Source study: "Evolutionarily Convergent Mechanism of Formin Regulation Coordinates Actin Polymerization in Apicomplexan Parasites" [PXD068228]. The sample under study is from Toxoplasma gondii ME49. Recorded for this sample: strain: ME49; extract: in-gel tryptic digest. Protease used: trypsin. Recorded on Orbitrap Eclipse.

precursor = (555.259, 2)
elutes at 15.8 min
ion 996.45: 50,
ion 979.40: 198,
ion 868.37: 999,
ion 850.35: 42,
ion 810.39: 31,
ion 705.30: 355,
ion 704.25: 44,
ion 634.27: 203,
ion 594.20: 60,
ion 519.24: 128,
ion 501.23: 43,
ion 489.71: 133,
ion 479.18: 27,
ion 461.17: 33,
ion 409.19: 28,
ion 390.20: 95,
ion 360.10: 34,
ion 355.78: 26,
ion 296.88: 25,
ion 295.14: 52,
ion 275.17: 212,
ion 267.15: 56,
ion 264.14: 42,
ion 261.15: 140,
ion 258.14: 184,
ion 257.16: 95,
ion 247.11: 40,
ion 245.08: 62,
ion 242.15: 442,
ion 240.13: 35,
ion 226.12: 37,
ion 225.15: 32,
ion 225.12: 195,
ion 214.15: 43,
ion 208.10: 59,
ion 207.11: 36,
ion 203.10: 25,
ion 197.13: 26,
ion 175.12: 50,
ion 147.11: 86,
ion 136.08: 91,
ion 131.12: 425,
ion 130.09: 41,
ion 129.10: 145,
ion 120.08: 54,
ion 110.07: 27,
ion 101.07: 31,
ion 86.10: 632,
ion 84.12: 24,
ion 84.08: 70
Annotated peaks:
147.11: y1 +K
275.17: y2 +Q
390.20: y3 +D
519.24: y4 +E
634.27: y5 +D
705.30: y6 +A
868.37: y7 +Y
242.15: b2 +LQ
129.10: y1-H2O
130.09: y1-NH3
257.16: y2-H2O
258.14: y2-NH3
501.23: y4-H2O
979.40: y8-NH3
489.71: y8-H2O 2+
225.12: b2-NH3
214.15: a2
245.08: internal DE
360.10: internal DED
479.18: internal YADE
84.08: immonium K-NH3
86.10: immonium L/I
101.07: immonium Q
136.08: immonium Y
Peptide call: LQYADEDQK - 0.99
Calculated mass: 1108.5037 Da
Matched intensity: 75%
Backbone bonds with an ion: 7 of 8
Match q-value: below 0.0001